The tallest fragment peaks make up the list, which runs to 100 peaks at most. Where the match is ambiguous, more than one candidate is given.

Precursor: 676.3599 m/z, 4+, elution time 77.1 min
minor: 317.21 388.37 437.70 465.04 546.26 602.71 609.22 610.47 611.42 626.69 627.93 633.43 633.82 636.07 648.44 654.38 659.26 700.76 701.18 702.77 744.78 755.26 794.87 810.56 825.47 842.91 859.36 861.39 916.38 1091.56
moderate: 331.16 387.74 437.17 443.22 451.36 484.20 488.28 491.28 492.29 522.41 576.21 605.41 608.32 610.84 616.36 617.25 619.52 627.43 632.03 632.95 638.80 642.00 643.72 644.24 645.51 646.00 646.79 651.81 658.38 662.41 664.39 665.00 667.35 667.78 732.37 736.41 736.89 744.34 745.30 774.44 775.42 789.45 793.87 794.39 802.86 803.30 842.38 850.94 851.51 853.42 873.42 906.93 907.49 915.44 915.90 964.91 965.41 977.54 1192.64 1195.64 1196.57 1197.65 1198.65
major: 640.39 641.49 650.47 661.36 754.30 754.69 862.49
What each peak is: 661.36 is b3, 491.28 is y11^3, 387.74 is y3^2 or b4^2, 451.36 is y1, 850.94 is y13^2, 774.44 is y3 or b4, 662.41 is b3 13C, 915.44 is y14^2, 736.41 is y11^2, 744.34 is b11^2, 651.81 is b9^2, 873.42 is b5, 964.91 is y15^2 or b16^2, 793.87 is y12^2, 633.43 is a3, 701.18 is y10^2, 465.04 is b1
Plausible peptides:
* (+304.21)-C(+57.02)PVLVENDANAAAVAEHWK(+304.21): almost certain, 99%
PTMs: a TMTpro tag on the N-terminus, carbamidomethylation on C1 and a TMTpro tag on K19 | Elemental formula: C107[13C]14H190N28[15N]4O35S | Monoisotopic mass: 2701.4143 Da | Error: -1.4 ppm | Neutral mass: 2701.410 Da | Residues whose order the peaks leave open: P2-V3, L4-V5, N10-A11, A12-W18

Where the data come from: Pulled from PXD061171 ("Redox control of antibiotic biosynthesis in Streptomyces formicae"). The sample under study is from Streptomyces formicae. The sample: material: whole-cell biomass; medium: SFM agar; time: 5 days growth. Protease used: trypsin. The instrument was Orbitrap Eclipse, and the fragmentation method was CID. MS2 resolution: low (0.5 m/z tolerance).